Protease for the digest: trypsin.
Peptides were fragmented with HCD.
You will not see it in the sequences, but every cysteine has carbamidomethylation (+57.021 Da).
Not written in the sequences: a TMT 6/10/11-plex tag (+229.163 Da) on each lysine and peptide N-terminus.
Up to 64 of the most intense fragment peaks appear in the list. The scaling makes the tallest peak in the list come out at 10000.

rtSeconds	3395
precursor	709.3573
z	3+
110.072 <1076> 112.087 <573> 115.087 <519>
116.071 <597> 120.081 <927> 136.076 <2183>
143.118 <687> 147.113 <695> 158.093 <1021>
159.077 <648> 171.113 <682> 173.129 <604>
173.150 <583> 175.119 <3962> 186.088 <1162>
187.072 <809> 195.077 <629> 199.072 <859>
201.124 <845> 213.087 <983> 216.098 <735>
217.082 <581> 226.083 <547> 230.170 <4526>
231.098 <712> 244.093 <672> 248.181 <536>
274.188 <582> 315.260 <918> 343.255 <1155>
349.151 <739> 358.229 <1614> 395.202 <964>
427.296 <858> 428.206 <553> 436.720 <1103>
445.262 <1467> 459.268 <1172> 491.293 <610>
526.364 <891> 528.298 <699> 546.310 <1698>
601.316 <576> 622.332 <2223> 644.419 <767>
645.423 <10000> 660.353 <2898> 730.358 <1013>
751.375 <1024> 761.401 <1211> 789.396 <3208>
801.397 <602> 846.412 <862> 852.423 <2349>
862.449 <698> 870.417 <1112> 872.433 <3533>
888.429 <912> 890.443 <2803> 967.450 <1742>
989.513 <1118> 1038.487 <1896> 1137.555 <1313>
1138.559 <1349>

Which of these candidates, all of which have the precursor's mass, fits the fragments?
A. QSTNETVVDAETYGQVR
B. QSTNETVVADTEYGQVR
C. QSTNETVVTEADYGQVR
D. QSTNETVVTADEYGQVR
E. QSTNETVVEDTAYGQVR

B.

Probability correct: 99%
Marked peaks:
immonium R-NH3 112.087
immonium Y 136.076
internal VA-CO 143.118
y1-NH3+ 158.093
internal AD-CO 159.077
internal VA 171.113
internal TV-CO 173.129
y1+ 175.119
internal GQ 186.088
internal AD 187.072
internal DT-H2O 199.072
internal TV 201.124
internal ET-H2O 213.087
internal TN 216.098
internal DT 217.082
internal NE-H2O 226.083
cleaved tag 230.170
internal ET 231.098
internal NE 244.093
y2+ 274.188
internal YGQ 349.151
b1+ 358.229
b2+ 445.262
y4+ 459.268
b3-H2O+ 528.298
b3+ 546.310
y5+ 622.332
b4+ 660.353
y6+ 751.375
a5+ 761.401
b5+ 789.396
y7+ 852.423
a6+ 862.449
b6-H2O+ 872.433
b6+ 890.443
y8+ 967.450
b7+ 989.513
y9+ 1038.487
y10+ 1137.555
y10+ isotope 1138.559